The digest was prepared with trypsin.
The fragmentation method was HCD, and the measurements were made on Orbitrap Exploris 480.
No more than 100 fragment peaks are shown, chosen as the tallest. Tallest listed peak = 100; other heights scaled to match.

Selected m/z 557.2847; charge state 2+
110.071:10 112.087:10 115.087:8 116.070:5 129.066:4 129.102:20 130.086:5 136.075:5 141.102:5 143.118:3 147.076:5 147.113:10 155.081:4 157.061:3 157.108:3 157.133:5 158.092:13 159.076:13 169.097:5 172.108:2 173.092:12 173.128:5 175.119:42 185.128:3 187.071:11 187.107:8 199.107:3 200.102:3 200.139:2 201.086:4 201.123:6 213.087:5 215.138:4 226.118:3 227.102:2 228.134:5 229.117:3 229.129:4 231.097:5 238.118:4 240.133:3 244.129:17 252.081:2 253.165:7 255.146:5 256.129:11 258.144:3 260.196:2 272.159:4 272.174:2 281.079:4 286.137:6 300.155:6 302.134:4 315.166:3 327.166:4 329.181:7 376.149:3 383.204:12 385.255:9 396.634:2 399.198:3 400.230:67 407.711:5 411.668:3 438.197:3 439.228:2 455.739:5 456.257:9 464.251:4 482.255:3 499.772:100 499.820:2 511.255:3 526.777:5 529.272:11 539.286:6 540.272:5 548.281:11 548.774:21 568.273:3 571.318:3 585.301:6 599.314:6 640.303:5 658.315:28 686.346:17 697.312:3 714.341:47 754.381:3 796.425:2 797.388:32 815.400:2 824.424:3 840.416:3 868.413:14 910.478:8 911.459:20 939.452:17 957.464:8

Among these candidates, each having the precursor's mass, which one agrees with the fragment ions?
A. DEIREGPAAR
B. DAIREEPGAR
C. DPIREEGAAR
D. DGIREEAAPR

B
b and y ions that find a matching peak: 6 for A, 14 for B, 7 for C and 5 for D.

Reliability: 0.99
Fragment ions: y9 2+ = 499.77; y4 = 400.23; b6 = 714.34; y1 = 175.12; y7-NH3 = 797.39; y6 = 658.32; prec-NH3 2+ = 548.77; a9 = 911.46; a6 = 686.35; b9 = 939.45; b8 = 868.41; y1-NH3 = 158.09; a2 = 159.08; y4-NH3 = 383.20; prec-H2O 2+ = 548.28; y5 = 529.27; b2 = 187.07; R-NH3 immonium = 112.09; b4 = 456.26; y8-NH3 = 910.48; b3 = 300.16; b5 = 585.30; y8-NH3 2+ = 455.74; int. AI-CO = 157.13; y7 2+ = 407.71; y6-H2O = 640.30; y2-NH3 = 229.13; int. PG = 155.08; a3 = 272.16; int. GA = 129.07; y8 2+ = 464.25; b6-NH3 = 697.31; y7-NH3 2+ = 399.20; int. PGA = 226.12; int. AI = 185.13; a8 = 840.42; y1-H2O = 157.11; int. EP-CO = 199.11; b5-NH3 = 568.27; b4-NH3 = 439.23; int. EP = 227.10